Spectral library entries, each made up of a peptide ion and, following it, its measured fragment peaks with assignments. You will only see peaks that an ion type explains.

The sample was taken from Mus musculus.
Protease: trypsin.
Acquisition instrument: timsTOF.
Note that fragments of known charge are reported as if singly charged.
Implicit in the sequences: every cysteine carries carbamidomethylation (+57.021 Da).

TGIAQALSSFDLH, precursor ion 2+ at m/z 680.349
[101.071,25] imm(Q),
[110.072,48] imm(H),
[120.081,100] imm(F),
[156.077,55] y1,
[159.076,18] b2,
[244.165,9] a3,
[254.150,10] b3-H2O,
[269.161,20] y2,
[272.160,39] b3,
[343.198,15] b4,
[384.185,9] y3,
[618.287,12] y5,
[705.321,26] y6,
[818.401,24] y7,
[889.441,29] y8,
[1000.474,11] y9-NH3,
[1088.543,9] y10
ID confidence: 0.99

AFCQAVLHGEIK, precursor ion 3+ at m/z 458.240
[101.071,7] imm(Q),
[102.055,12] imm(E),
[110.072,12] imm(H),
[120.081,100] imm(F),
[129.102,27] y1-H2O,
[130.086,15] y1-NH3,
[133.043,18] imm(C(cam)),
[143.118,14] internal AV-CO,
[147.113,20] y1,
[171.113,9] internal AV,
[191.118,45] a2,
[213.159,3] internal VL,
[219.113,5] b2,
[260.197,13] y2,
[289.096,10] internal CQ,
[308.107,3] internal FC,
[324.131,3] internal HGE,
[360.134,9] internal CQA,
[437.214,5] internal LHGE,
[446.260,10] y4,
[577.802,3] y10++,
[583.322,13] y5,
[696.404,11] y6,
[795.474,5] y7,
[866.510,11] y8,
[977.547,6] y9-NH3
ID confidence: 0.99